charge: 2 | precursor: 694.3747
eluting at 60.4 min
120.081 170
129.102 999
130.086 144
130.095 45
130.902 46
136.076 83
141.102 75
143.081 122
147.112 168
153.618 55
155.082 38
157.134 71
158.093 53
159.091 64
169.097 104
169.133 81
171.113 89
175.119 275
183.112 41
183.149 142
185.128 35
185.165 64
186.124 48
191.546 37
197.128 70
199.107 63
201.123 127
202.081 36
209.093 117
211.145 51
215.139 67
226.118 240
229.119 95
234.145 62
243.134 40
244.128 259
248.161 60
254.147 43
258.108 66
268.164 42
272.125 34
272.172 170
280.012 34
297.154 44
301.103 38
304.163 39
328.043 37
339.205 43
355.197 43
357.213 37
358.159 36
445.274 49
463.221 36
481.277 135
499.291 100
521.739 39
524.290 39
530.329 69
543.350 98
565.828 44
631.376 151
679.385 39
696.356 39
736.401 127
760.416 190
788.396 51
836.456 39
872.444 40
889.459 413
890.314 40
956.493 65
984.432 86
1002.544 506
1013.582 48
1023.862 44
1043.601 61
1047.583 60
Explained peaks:
b2: 143.081
y1-NH3: 158.093
y1: 175.119
b3: 258.108
y2: 304.163
int DKL: 357.213
b5-H2O: 481.277
b5: 499.291
y4: 530.329
y9++: 565.828
y5: 631.376
y6: 760.416
y7-NH3: 872.444
y7: 889.459
y8: 1002.544
Putative IDs:
- AADKLEETILER (0.99)
Modifications: none
Monoisotopic mass: 1386.7355 Da
Explained intensity: 29%
Bond coverage: 9 of 11
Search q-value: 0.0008

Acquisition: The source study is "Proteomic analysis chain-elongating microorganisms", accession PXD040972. Sample conditions: organism: Clostridium kluyveri-dominated enrichment culture; material: cell pellet; medium: mineral medium. Protease used: trypsin. Measured on Q Exactive (HCD).